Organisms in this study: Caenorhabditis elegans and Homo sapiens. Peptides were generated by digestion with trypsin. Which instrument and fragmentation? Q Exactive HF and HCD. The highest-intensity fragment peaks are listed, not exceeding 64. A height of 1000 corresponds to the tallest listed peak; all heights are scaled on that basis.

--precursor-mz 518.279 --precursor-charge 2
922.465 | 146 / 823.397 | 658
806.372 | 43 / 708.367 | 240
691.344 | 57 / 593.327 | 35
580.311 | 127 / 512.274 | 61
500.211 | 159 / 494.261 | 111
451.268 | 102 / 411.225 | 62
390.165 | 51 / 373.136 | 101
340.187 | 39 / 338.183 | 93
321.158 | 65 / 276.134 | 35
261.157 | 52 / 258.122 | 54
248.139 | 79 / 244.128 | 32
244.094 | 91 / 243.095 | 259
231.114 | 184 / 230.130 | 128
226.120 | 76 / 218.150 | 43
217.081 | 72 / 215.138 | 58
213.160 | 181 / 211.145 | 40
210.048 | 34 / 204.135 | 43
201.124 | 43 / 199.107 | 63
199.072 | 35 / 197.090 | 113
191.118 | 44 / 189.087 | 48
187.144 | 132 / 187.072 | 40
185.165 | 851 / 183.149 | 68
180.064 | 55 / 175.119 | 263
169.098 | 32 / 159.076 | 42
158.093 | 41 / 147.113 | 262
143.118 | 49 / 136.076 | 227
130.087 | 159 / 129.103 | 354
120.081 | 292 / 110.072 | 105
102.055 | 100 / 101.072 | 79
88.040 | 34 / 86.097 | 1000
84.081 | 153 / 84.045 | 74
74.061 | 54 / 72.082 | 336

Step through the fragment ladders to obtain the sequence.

The precursor appears at m/z 518.279 with charge 2+; its neutral mass is 1034.543 Da.

The y series is read from the C-terminus and starts from water plus a proton (19.018):
y1 175.119: +156.101 = R
y2 338.183: +163.064 = Y
y3 451.268: +113.085 = L/I
y4 580.311: +129.043 = E
y5 708.367: +128.056 = Q
y6 823.397: +115.030 = D
y7 922.465: +99.068 = V
What remains between the final y ion and the whole peptide (MH+)? 113.09 = L/I

LVDQEIYR is the matched peptide, and its calculated mass is 1034.540 Da. The mass differences alone cannot distinguish L from I.

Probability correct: 0.99
Assigned peaks: 175.119: y1 +R | 338.183: y2 +Y | 451.268: y3 +I | 580.311: y4 +E | 708.367: y5 +Q | 823.397: y6 +D | 922.465: y7 +V | 213.160: b2 +LV | 158.093: y1-NH3 | 321.158: y2-NH3 | 691.344: y5-NH3 | 806.372: y6-NH3 | 185.165: a2 | 244.094: int DQ | 373.136: int DQE | 72.082: imm(V) | 84.045: imm(E-H2O) | 86.097: imm(L/I) | 88.040: imm(D) | 101.072: imm(Q) | 102.055: imm(E) | 136.076: imm(Y)